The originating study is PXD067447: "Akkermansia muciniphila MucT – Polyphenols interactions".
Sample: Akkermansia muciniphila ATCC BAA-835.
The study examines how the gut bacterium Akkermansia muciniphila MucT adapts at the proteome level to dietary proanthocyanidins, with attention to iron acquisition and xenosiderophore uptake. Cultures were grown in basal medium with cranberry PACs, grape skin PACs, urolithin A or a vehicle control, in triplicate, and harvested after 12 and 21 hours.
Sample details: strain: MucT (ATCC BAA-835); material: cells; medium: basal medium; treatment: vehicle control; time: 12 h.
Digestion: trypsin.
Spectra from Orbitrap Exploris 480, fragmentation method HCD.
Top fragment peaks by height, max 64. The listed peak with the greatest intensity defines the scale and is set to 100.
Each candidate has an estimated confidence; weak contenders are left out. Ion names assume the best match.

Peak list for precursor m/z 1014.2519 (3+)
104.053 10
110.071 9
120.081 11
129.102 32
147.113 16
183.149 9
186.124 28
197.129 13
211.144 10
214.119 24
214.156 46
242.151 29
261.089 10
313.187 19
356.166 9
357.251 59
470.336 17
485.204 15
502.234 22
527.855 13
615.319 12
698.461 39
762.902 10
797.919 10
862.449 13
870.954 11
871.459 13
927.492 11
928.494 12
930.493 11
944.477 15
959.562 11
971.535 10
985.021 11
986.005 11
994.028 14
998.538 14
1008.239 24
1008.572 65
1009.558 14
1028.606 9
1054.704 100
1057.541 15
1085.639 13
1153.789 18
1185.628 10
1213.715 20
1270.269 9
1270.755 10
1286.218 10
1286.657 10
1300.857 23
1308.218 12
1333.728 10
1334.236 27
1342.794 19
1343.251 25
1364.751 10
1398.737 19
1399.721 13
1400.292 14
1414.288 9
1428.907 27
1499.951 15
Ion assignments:
104.053,immonium M
120.081,immonium F
129.102,y(1)-H2O
147.113,y(1)
183.149,internal LP-CO
197.129,internal VP
211.144,internal LP
214.119,internal AAA
214.156,a(2)
242.151,b(2)
261.089,internal ME
356.166,b(3)-NH3
357.251,y(3)
470.336,y(4)
485.204,b(4)-NH3
502.234,b(4)
527.855,y(9) 2+
615.319,b(5)
698.461,internal PFKLVL
762.902,b(15)-NH3 2+
797.919,b(16)-H2O 2+
862.449,b(18)-NH3 2+
870.954,b(18) 2+
871.459,b(8)
944.477,b(19) 2+
985.021,b(20)-H2O 2+
994.028,b(20) 2+
1008.239,precursor-H2O 3+
1008.572,precursor-NH3 3+
1054.704,y(9)
1057.541,b(10)
1085.639,y(21) 2+
1153.789,y(10)
1185.628,b(11)
1213.715,y(24) 2+
1270.269,y(25) 2+
1286.218,b(25) 2+
1300.857,y(11)
1333.728,b(26)-H2O 2+
1334.236,b(26)-NH3 2+
1399.721,b(13)
1400.292,y(27) 2+
1428.907,y(13)
1499.951,y(14)
Peptide call: QIMELGAKDAKVDAAAGAFVPFKLVLPLK
Probability correct: 99%
PTMs: none; Formula: C142H234N34O37S; Mass error: +4.7 ppm; Matched intensity: 77%; Cleavages seen: 15 of 28; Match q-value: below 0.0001; Protein match: Cell division protein FtsA (Amuc_1101, B2UR42); Taxon: Akkermansia muciniphila; Neutral mass: 3039.734 Da; Order taken from the database: Q1-I2, M3-E4, G6-K8, D9-A10, V12-D13, G17-A18, P21-V25, P27-L28